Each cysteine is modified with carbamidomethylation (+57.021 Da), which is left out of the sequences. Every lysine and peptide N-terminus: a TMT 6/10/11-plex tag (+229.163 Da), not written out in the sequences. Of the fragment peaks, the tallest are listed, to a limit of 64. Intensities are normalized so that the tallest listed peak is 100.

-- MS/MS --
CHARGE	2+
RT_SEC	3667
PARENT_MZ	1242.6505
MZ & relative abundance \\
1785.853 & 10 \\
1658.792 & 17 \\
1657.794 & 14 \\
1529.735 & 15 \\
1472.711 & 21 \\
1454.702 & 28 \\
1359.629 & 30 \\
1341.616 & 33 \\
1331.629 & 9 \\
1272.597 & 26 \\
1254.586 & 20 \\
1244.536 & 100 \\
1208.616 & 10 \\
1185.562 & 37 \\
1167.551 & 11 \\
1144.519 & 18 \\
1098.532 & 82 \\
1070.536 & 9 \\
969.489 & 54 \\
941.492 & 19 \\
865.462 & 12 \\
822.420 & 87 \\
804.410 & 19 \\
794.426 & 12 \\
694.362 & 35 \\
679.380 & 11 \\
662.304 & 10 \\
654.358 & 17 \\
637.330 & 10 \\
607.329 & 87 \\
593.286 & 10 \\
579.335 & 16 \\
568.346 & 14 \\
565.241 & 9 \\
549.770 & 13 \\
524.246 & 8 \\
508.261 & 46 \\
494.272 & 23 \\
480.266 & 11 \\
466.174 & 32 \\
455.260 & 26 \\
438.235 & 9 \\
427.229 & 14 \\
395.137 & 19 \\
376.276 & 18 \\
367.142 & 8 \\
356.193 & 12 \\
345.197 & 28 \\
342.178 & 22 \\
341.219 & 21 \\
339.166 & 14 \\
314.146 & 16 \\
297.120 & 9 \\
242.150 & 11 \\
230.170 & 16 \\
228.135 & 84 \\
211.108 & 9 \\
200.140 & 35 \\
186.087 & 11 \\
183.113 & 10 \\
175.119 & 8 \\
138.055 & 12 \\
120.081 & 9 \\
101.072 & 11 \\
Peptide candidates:
  DYVSQFESSSLGQQLNLNLL	99%
Elemental formula: C107[13C]4H175N26[15N]O37
Calculated monoisotopic mass: 2483.2747 Da
Matched intensity: 72%
Cleavages seen: 14 of 19
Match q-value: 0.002
Protein match: Apolipoprotein A-I (Apoa1, Q00623)
Peaks accounted for: b3 = 607.33, b5 = 822.42, LN internal = 228.14, b7 = 1098.53, b6 = 969.49, b2 = 508.26, b8 = 1185.56, LN-CO internal = 200.14, b4 = 694.36, b10-H2O = 1341.62, b10 = 1359.63, b1 = 345.20, b11-H2O = 1454.70, b9 = 1272.60, LNLN internal = 455.26, NLN internal = 342.18, y3-H2O = 341.22, b11 = 1472.71, b9-H2O = 1254.59, a6 = 941.49, b5-H2O = 804.41, b13 M+1 = 1658.79, a3 = 579.34, tag ion = 230.17, GQQ internal = 314.15, b12 = 1529.74, b13 = 1657.79, LGQQ internal = 427.23, a5 = 794.43, QLN internal = 356.19, a2 = 480.27, b8-H2O = 1167.55, imm(Q) = 101.07, QL internal = 242.15, GQ internal = 186.09, b14 = 1785.85, imm(F) = 120.08, a10 = 1331.63, a7 = 1070.54

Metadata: The biological source of the sample is Mus musculus. Experimental condition: strain: NOD; fraction: HiRIEF fraction 01. The digestion used trypsin. Instrument: Q Exactive HF (fragmentation by HCD).